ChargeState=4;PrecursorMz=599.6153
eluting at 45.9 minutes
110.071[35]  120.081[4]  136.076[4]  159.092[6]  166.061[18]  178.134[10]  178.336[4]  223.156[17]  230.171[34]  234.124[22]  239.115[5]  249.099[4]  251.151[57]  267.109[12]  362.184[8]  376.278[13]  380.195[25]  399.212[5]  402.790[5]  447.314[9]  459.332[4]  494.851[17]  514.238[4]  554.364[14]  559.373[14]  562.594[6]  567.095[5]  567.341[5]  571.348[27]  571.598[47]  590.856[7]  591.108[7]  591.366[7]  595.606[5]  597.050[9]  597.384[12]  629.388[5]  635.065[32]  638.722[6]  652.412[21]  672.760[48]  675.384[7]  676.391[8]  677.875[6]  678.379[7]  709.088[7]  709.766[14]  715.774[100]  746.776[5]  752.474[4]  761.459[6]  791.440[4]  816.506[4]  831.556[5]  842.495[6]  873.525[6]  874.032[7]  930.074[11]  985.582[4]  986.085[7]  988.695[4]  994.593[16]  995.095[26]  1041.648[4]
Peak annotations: y1 376.278, y2 447.314, y3(2+) 402.790, y4(2+) 459.332, y5 988.695, y5(2+) 494.851, y6(2+) 559.373, y7(2+) 652.412, y8(3+) 554.364, y9(3+) 597.050, y10(3+) 635.065, y11(3+) 672.760, y12(3+) 715.774, y13(3+) 761.459, y13(4+) 571.348, b2 251.151, b3 380.195, b3-H2O 362.184, a2 223.156, int. HE-CO 239.115, int. HE-H2O 249.099, int. HE 267.109, immonium H 110.071, immonium W 159.092, whole tag 230.171, y13(4+)+i 571.598, y9(3+)+i 597.384
What it could be:
* LHELNQK(tmt)WEALK(tmt)AK(tmt)	99%
Modifications: a TMT 6/10/11-plex tag on K7, a TMT 6/10/11-plex tag on K12 and a TMT 6/10/11-plex tag on K14
Theoretical neutral mass: 2394.4356 Da
Bonds covered: 13 of 13
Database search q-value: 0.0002
Organism: Homo sapiens
Observed mass: 2394.432 Da

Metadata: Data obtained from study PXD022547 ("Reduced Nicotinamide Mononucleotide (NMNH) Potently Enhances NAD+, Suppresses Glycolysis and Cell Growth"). Species sampled: Homo sapiens. Sample conditions: material: cultured cells. Cleaved with trypsin. Instrument: Orbitrap Fusion Lumos (fragmentation by HCD).